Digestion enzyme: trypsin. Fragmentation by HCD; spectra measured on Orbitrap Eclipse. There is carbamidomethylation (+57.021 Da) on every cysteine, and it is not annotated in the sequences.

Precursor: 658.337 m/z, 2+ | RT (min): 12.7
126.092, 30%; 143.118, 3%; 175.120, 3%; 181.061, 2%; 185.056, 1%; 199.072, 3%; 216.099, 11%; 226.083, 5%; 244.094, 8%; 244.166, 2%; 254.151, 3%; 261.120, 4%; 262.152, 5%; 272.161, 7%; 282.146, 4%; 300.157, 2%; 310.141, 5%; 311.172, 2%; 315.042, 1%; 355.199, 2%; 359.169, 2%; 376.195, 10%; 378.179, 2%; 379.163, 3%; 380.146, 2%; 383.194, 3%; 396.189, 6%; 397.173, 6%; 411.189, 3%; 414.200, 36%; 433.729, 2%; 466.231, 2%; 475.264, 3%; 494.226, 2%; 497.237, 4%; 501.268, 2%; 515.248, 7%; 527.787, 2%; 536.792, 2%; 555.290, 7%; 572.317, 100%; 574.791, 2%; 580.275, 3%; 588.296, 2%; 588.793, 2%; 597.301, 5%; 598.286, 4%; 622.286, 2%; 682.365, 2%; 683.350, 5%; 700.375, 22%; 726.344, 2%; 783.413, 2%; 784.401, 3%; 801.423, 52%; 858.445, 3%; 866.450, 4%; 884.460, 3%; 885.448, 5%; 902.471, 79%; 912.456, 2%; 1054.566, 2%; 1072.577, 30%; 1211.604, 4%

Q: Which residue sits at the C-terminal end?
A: R, that is, arginine.

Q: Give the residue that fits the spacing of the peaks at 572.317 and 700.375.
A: The spacing of 128.058 matches glutamine (Q), whose residue mass is 128.059.

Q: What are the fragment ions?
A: 175.120 -> y1, 262.152 -> y2, 376.195 -> y3, 475.264 -> y4, 572.317 -> y5, 700.375 -> y6, 801.423 -> y7, 902.471 -> y8, 1072.577 -> y9, 536.792 -> y9 2+, 244.094 -> b2, 414.200 -> b3, 515.248 -> b4, 359.169 -> y3-NH3, 555.290 -> y5-NH3, 682.365 -> y6-H2O, 683.350 -> y6-NH3, 783.413 -> y7-H2O, 784.401 -> y7-NH3, 884.460 -> y8-H2O, 885.448 -> y8-NH3, 1054.566 -> y9-H2O, 527.787 -> y9-H2O 2+, 226.083 -> b2-H2O, 396.189 -> b3-H2O, 397.173 -> b3-NH3, 497.237 -> b4-H2O, 598.286 -> b5-H2O, 726.344 -> b6-H2O, 216.099 -> a2, 244.166 -> K[+42.0106]T-CO internal, 254.151 -> K[+42.0106]T-H2O internal, 272.161 -> K[+42.0106]T internal, 282.146 -> EK[+42.0106]-H2O internal, 300.157 -> EK[+42.0106] internal, 311.172 -> PVN internal, 501.268 -> K[+42.0106]TTQ internal, 126.092 -> Imm-K(ac)-NH3, 143.118 -> Imm-K(ac)

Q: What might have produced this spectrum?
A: NEK[+42.0106]TTQPVNSR
Match confidence: high

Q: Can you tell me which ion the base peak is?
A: You are looking at y5 at m/z 572.317, which corresponds to the last 5 residues (PVNSR), charge 1+.

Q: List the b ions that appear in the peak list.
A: b2, b3 and b4.